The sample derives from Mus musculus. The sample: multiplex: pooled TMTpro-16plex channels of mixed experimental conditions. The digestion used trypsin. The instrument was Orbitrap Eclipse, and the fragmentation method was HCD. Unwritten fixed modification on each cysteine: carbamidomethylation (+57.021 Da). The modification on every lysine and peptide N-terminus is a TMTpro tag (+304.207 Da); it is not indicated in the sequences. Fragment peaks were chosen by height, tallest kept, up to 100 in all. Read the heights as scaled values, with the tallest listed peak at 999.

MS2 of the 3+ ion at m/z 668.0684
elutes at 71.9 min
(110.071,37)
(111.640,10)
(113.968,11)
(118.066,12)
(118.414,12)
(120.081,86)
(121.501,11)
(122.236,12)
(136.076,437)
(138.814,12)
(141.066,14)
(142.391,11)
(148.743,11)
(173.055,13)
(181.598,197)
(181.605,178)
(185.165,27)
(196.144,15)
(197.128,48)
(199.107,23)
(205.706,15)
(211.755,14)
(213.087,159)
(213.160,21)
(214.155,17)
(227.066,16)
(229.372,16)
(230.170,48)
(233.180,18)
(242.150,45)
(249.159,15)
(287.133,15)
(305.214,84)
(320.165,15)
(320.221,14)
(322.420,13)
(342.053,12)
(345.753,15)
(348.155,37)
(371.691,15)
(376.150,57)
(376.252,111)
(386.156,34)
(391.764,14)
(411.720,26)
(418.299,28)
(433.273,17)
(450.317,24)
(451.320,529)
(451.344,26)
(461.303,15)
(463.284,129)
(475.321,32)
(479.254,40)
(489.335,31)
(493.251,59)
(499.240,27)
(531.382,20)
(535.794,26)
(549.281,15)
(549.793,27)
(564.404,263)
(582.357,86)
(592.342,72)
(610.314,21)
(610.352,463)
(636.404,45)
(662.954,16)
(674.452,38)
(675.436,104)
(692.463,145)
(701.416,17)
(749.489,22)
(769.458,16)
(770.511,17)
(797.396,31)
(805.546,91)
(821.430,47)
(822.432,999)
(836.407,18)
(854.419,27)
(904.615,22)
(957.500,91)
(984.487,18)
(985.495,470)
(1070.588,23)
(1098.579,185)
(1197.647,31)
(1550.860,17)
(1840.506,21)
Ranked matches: {"ASFPDYLVIQIK": "99%"}
Modifications: only the fixed ones; Mass error: +1.9 ppm; Bond coverage: 10 of 11; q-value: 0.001; Organism: Mus musculus; Measured neutral mass: 2001.183 Da; Specificity: one end was not made by the enzyme
Marked peaks: 120.081 immonium F, 136.076 immonium Y, 185.165 int LV-CO, 213.087 int PD, 213.160 int LV, 214.155 int IQ-CO, 242.150 int IQ, 305.214 whole tag, 376.150 int PDY, 376.252 b1, 451.320 y1, 463.284 b2, 564.404 y2, 582.357 a3, 592.342 b3-H2O, 610.352 b3, 674.452 y3-H2O, 675.436 y3-NH3, 692.463 y3, 805.546 y4, 822.432 b5, 904.615 y5, 957.500 a6, 985.495 b6, 1070.588 a7, 1098.579 b7, 1197.647 b8